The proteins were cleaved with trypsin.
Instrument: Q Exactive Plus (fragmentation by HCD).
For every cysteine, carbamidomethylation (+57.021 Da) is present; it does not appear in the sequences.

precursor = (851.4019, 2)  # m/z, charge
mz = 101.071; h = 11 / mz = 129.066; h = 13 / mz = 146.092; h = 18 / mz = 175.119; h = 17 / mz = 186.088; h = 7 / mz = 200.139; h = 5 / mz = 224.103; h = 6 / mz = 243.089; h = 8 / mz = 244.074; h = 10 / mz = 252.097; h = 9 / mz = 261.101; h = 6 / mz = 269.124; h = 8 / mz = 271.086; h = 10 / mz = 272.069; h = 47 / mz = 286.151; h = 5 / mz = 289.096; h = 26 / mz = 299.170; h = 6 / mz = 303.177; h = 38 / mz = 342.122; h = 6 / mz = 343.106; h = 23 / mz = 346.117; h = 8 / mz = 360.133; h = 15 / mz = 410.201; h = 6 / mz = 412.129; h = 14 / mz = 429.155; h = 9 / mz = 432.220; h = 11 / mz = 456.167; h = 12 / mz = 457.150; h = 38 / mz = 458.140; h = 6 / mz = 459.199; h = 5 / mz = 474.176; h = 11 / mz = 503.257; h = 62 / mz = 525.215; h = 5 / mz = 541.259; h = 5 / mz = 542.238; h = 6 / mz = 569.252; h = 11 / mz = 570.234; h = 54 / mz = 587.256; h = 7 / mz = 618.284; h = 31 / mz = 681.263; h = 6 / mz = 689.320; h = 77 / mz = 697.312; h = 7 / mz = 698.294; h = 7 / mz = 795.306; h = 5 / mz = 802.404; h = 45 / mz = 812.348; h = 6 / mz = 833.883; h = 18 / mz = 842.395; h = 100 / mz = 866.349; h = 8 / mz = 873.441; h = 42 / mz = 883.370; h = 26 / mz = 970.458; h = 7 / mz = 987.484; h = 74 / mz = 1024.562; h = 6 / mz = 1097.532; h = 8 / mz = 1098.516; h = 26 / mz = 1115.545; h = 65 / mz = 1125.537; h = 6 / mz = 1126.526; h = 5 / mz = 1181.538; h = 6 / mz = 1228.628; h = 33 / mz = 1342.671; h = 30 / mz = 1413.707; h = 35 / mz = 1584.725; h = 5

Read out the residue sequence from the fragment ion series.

With m/z 851.4019 and charge 2+, the precursor has a neutral mass of 1700.789 Da.

y series (read from the C-terminus; start 19.018, water plus a proton):
y1 175.119: +156.101 = R
y2 303.177: +128.058 = Q
y3 432.220: +129.043 = E
y4 503.257: +71.037 = A
y5 618.284: +115.027 = D
y6 689.320: +71.036 = A
y7 802.404: +113.084 = L/I
y8 873.441: +71.037 = A
y9 987.484: +114.043 = N
y10 1115.545: +128.061 = Q
y11 1228.628: +113.083 = L/I
y12 1342.671: +114.043 = N
y13 1413.707: +71.036 = A
Delta (MH+ - last y): 288.09 = a gap consistent with C(+57.02) + Q

b-ion series, N-terminus onward, starting at 1.007 (a proton):
b2 289.096: +288.089 = a gap consistent with C(+57.02) + Q
b3 360.133: +71.037 = A
b4 474.176: +114.043 = N
b5 587.256: +113.080 = L/I

These singly charged ions give only part of the sequence: (288.089 Da)ANLQNALADAEQR. L stands for leucine or isoleucine, which have the same mass.

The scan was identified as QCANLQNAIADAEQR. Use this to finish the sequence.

288.089: QC(cam), 288.089 by calculation
The whole peptide comes to 1700.790 Da, against 1700.789 measured.

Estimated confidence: very strong, 99%
Fragment matches: 175.119 y1+ | 303.177 y2+ | 432.220 y3+ | 503.257 y4+ | 618.284 y5+ | 689.320 y6+ | 802.404 y7+ | 873.441 y8+ | 987.484 y9+ | 1115.545 y10+ | 1228.628 y11+ | 1342.671 y12+ | 1413.707 y13+ | 289.096 b2+ | 360.133 b3+ | 474.176 b4+ | 587.256 b5+ | 286.151 y2-NH3+ | 970.458 y9-NH3+ | 1097.532 y10-H2O+ | 1098.516 y10-NH3+ | 271.086 b2-H2O+ | 272.069 b2-NH3+ | 342.122 b3-H2O+ | 343.106 b3-NH3+ | 456.167 b4-H2O+ | 457.150 b4-NH3+ | 569.252 b5-H2O+ | 570.234 b5-NH3+ | 697.312 b6-H2O+ | 698.294 b6-NH3+ | 883.370 b8-NH3+ | 1181.538 b11-H2O+ | 101.071 a1+ | 261.101 a2+ | 842.395 parent-H2O++ | 186.088 AN internal | 299.170 ANL internal | 346.117 CAN internal | 459.199 CANL internal